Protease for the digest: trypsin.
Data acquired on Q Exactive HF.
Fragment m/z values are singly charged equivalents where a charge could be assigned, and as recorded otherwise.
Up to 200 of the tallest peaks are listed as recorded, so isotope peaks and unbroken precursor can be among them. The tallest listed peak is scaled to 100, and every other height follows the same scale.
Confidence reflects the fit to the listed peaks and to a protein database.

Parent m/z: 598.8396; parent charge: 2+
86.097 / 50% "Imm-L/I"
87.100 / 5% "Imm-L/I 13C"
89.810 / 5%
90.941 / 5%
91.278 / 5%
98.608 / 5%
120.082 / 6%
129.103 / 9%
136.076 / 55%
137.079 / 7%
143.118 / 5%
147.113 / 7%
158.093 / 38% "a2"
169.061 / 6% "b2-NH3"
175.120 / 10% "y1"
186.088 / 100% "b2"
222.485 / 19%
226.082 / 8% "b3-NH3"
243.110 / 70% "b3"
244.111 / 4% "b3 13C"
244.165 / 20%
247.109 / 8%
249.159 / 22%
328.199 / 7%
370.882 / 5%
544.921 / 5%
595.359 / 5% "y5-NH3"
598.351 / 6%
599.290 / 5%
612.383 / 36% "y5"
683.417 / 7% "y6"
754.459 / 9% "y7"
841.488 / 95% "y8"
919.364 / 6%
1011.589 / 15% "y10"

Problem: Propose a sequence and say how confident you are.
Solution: NAGISAAPINLR - firm

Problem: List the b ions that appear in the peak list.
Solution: b2 and b3.

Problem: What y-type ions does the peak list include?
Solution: y1, y5, y6, y7, y8 and y10.

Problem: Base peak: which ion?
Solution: m/z 186.088 represents b2, namely the first 2 residues (NA), charge 1+.